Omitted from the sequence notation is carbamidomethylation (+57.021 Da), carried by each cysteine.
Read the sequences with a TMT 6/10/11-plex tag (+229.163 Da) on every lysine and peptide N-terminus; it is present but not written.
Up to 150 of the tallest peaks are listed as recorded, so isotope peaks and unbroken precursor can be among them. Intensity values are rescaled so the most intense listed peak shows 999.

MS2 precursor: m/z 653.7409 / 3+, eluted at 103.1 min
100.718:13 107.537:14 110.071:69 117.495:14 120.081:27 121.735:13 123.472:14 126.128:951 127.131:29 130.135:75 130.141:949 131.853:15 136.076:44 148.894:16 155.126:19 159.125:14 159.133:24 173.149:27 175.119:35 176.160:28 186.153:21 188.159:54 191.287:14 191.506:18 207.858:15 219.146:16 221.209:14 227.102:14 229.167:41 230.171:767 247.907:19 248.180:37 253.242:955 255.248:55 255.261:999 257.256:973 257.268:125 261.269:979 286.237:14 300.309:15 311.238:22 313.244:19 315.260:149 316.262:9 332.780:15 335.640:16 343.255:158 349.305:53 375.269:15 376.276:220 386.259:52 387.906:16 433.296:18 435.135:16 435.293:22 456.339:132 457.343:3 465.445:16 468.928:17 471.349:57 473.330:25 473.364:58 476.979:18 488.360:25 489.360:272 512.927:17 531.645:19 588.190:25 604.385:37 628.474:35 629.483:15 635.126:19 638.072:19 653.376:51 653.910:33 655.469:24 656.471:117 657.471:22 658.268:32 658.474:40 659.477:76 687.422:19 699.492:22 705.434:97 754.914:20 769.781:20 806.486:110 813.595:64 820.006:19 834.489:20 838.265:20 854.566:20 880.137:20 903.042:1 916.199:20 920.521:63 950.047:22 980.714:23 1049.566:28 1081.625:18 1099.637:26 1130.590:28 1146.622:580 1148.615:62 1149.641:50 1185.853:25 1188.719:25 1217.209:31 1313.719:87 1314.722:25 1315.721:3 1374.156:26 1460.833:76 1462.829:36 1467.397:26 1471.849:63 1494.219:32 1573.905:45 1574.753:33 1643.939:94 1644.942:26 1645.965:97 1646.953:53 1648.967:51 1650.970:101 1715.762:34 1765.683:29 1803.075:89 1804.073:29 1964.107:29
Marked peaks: 126.128 tag reporter | 130.141 tag reporter | 230.171 whole tag | 1146.622 y8 | 489.360 y2 | 376.276 y1 | 343.255 b1 | 315.260 a1 | 456.339 b2 | 806.486 y5 | 705.434 y4 | 130.135 tag reporter | 813.595 b3 | 920.521 y6 | 471.349 y2-H2O | 604.385 y3 | 658.268 internal PENTTD | 127.131 tag reporter | 1049.566 y7 | 687.422 y4-H2O | 316.262 a1 isotope | 457.343 b2 isotope
Assignment: ILKPENTTDIK
Confidence: 0.99
Other contenders: -
Modified residues: only the fixed ones | Formula: C80[13C]12H158N17[15N]3O25 | Calculated monoisotopic mass: 1958.2021 Da | Mass error: -0.6 ppm | Intensity explained: 40% | Bond coverage: 10 of 10 | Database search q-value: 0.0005 | Taxon: Mytilus galloprovincialis | Precursor neutral mass: 1958.201 Da | Order not shown by the fragments: none

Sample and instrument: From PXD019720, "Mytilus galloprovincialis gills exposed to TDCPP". The sample material stems from Mytilus galloprovincialis. Proteolytic enzyme: trypsin. Which instrument? LTQ Orbitrap Elite.